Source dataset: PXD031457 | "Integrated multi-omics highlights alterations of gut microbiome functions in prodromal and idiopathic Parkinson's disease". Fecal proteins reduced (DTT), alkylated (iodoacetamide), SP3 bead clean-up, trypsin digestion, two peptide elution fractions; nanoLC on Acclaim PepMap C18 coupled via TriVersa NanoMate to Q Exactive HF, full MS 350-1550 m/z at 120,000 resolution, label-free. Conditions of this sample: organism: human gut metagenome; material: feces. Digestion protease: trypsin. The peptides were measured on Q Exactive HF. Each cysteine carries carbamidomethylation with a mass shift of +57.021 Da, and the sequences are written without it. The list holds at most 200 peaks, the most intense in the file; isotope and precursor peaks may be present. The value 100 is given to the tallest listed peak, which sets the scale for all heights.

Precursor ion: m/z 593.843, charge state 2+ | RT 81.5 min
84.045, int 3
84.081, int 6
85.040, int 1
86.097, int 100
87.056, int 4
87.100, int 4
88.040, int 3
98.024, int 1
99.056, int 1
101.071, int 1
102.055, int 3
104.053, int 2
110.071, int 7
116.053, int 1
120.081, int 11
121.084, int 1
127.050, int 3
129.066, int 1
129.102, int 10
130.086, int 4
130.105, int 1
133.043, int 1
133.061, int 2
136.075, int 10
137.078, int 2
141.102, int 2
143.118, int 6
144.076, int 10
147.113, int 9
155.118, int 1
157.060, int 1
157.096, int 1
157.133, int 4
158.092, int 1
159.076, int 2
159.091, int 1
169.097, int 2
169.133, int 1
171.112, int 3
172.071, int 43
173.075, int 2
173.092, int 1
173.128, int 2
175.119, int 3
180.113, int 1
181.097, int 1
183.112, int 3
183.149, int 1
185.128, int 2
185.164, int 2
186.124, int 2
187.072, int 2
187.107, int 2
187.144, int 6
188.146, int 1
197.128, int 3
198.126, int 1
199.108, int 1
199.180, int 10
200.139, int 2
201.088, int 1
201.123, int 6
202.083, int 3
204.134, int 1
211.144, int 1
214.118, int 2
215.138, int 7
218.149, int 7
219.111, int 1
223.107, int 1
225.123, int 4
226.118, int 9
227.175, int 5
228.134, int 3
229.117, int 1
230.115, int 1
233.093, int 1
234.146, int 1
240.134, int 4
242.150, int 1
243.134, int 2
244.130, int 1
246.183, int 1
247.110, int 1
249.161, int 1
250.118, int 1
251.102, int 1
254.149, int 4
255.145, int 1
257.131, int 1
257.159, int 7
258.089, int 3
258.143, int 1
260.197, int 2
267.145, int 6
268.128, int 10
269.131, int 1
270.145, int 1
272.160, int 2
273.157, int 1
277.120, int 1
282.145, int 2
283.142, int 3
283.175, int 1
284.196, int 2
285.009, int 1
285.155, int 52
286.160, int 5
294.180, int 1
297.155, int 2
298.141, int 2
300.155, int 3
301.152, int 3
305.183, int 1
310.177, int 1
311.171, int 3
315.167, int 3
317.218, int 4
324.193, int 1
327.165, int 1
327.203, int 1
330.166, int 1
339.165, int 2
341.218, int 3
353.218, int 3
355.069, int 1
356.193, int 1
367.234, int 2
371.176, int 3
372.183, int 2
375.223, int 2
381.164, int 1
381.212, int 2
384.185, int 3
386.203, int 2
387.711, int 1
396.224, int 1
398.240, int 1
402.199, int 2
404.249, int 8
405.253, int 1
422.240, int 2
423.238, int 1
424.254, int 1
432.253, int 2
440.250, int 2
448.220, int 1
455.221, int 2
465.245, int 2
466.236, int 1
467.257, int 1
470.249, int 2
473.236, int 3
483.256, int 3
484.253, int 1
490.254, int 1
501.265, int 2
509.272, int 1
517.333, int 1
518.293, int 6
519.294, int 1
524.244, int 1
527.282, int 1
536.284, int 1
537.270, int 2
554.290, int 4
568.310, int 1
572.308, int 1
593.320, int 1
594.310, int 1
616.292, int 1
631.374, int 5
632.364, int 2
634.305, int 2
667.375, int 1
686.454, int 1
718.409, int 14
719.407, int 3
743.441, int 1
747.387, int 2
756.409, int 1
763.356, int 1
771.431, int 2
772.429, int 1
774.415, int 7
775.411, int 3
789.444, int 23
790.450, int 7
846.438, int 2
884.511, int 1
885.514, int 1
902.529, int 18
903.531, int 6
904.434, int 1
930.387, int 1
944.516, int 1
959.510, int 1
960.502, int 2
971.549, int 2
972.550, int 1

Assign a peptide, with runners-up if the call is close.
NGLLASLNSVAK
Est. probability: 0.99

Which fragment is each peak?
Imm-K-NH3 84.08; Imm-L/I 86.10; a1 87.06; Imm-L/I M+1 87.10; y1-H2O 129.10; y1-NH3 130.09; y1-H2O M+1 130.11; int GL-CO 143.12; a2 144.08; y1 147.11; int LA-CO 157.13; int AS 159.08; int SV-H2O 169.10; int GL 171.11; b2 172.07; b2 M+1 173.08; int LA 185.13; int SV 187.11; int LL-CO 199.18; y2-H2O 200.14; y2-NH3 201.12; int NS 202.08; y2 218.15; int LL 227.18; int LN 228.13; int SVA-H2O 240.13; int LAS-H2O 254.15; a3 257.16; int SVA 258.14; b3-H2O 267.15; b3-NH3 268.13; b3-NH3 M+1 269.13; int LAS 272.16; int NSV-H2O 283.14; int GLL 284.20; b3 285.16; b3 M+1 286.16; int SLN-H2O 297.16; int NSV 301.15; int SLN 315.17; y3 317.22; b4-NH3 381.21; int ASLN 386.20; b4 398.24; int SLNS 402.20; y4 404.25; y4 M+1 405.25; y5-NH3 501.27; y5 518.29; y5 M+1 519.29; y6 631.37; y7 718.41; y7 M+1 719.41; y8-H2O 771.43; y8-H2O M+1 772.43; y8 789.44; y8 M+1 790.45; y9-H2O 884.51; y9 902.53; y9 M+1 903.53

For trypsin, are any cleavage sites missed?
No missed sites.